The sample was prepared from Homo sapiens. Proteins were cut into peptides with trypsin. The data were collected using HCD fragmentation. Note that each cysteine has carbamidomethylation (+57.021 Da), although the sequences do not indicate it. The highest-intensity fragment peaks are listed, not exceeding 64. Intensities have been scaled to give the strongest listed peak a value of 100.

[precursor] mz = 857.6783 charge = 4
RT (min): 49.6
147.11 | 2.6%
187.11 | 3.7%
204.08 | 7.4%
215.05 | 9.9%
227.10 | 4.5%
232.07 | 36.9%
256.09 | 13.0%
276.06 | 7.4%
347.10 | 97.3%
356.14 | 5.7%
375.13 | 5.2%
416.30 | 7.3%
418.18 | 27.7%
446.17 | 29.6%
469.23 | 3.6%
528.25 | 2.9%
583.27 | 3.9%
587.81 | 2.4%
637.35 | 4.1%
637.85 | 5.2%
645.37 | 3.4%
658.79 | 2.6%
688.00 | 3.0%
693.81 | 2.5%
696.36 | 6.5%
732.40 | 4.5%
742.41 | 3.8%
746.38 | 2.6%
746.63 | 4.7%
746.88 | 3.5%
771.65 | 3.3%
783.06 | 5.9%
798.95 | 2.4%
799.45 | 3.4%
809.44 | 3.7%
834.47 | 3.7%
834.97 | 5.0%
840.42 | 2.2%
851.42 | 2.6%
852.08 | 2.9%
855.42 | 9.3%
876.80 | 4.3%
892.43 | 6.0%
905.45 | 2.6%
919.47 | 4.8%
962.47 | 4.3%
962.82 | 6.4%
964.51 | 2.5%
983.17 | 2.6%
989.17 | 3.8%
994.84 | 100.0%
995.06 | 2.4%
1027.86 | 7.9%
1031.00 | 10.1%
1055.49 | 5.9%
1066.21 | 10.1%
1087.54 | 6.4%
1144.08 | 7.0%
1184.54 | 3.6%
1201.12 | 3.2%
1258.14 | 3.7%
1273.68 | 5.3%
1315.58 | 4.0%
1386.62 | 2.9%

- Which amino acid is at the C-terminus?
  The residue is lysine (K).

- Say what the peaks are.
  147.11 = y1 +K, 416.30 = y3 +LR, 645.37 = y6 +GGD, 732.40 = y7 +S, 892.43 = y8 +C, 1055.49 = y9 +Y, 528.25 = y9^2, 1184.54 = y10 +E, 1315.58 = y11 +M, 1386.62 = y12 +A, 693.81 = y12^2, 855.42 = y15^2 +PLL, 962.47 = y17^2 +DV, 1031.00 = y18^2 +H, 1087.54 = y19^2 +I, 1144.08 = y20^2 +L, 919.47 = y24^3, 994.84 = y26^3 +PE, 1027.86 = y27^3 +V, 1066.21 = y28^3 +D, 232.07 = b2 +AC, 347.10 = b3 +D, 446.17 = b4 +V, 851.42 = b15-17^2, 204.08 = a2, 418.18 = a4, 227.10 = int PE, 276.06 = int CD, 356.14 = int PEE, 375.13 = int CDV, 469.23 = int PEEL, 583.27 = int PEELN, 696.36 = int PEELNI

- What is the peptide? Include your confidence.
  ACDVPEELNILIHDVPLLAMEYCSGGDLRK
P(correct): 99%